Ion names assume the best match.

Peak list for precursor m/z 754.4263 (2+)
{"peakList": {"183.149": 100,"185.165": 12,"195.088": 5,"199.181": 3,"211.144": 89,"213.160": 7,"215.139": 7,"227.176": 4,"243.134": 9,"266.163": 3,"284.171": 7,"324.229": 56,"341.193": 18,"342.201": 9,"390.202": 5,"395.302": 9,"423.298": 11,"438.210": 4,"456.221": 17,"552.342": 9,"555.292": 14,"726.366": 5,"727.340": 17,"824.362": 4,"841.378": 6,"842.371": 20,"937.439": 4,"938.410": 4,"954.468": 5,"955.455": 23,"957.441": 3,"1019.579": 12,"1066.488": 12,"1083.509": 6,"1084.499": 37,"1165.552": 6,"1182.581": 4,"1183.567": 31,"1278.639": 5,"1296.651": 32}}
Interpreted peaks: a2 at 215.139, b2 at 243.134, b3 at 390.202, y9 at 1019.579
Assignment: ELFVPTISVLDFK
Est. probability: 0.90
Other possibilities: none close
Intensity explained: 5%
Bonds covered: 3 of 12

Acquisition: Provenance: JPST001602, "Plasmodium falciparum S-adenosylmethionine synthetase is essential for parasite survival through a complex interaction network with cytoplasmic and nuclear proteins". Biotin labelling (50 µM); streptavidin bead enrichment; SP3 tryptic digestion; nanoLC on HSS-T3 C18 with a 40-min gradient; Orbitrap Exploris 480 positive-mode DDA Top10; label-free quantification in MaxQuant; three technical replicates. Experimental condition: organism: Plasmodium falciparum; strain: NF54; extract: streptavidin pull-down of biotinylated proteins; method: nanoLC-MS/MS Orbitrap Exploris 480 DDA positive mode. Protease: trypsin. Precursor fragmentation: HCD.